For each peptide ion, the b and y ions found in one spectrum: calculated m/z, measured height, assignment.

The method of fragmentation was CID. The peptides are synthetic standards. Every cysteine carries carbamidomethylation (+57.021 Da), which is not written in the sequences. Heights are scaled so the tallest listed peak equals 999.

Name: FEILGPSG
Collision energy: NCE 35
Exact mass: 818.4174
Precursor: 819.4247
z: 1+
560.308,999 b5
430.230,939 y5
543.314,619 y6
317.146,589 y4
390.202,579 b3
503.286,490 b4
744.393,470 b7
260.124,320 y3
277.118,210 b2
657.361,70 b6
672.356,20 y7

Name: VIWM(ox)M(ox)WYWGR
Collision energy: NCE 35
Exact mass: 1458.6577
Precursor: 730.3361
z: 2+
624.260,999 y8 2+
418.220,250 y3
581.283,160 y4
1042.453,110 b7
1247.512,100 y8
1228.532,90 b8
232.140,80 y2
680.802,80 y9 2+
767.362,80 y5
914.398,80 y6
879.389,70 b6
1061.433,70 y7
546.274,50 b4
693.310,30 b5
384.185,20 y5 2+
399.239,20 b3
531.220,20 y7 2+

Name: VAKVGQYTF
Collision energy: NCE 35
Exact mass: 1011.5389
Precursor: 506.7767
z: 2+
424.237,999 b8 2+
842.441,699 y7
847.467,639 b8
714.346,619 y6
166.086,420 y1
583.356,360 b6
746.420,280 b7
267.134,260 y2
430.197,220 y3
299.208,200 b3
398.276,200 b4
171.113,160 b2
455.298,140 b5
558.256,120 y4
615.277,120 y5
913.478,100 y8
457.243,80 y8 2+
199.642,60 b4 2+
292.182,40 b6 2+
373.713,40 b7 2+
421.724,40 y7 2+

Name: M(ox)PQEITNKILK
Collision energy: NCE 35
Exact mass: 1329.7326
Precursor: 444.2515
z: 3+
592.356,999 y10 2+
479.800,219 y8 2+
502.197,187 b4
536.279,187 b9 2+
543.830,156 y9 2+
615.419,156 y5
373.281,94 y3
716.466,94 y6
147.113,62 y1
245.095,62 b2
260.197,62 y2
308.213,62 y5 2+
501.376,31 y4

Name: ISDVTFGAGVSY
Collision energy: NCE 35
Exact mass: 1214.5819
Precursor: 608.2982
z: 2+
947.483,999 b10
269.113,582 y2
1015.473,545 y10
316.150,273 b3
201.123,218 b2
900.446,218 y9
516.266,164 b5
182.081,109 y1
801.378,109 y8
1034.515,73 b11
415.219,36 b4

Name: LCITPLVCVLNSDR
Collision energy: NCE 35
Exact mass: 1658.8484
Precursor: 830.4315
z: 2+
1172.609,999 y10
863.404,340 y7
1273.657,320 y11
488.254,180 b4
797.459,170 b7
1386.741,160 y12
274.122,110 b2
491.221,110 y4
962.472,110 y8
387.206,80 b3
604.305,70 y5
1169.642,70 b10
637.332,60 y11 2+
773.889,60 y13 2+
698.391,50 b6
586.808,40 y10 2+
703.373,40 y6
1056.558,40 b9
377.178,30 y3
957.490,30 b8
1283.685,30 b11
585.307,20 b5
693.874,20 y12 2+
1075.556,20 y9
1485.744,10 b13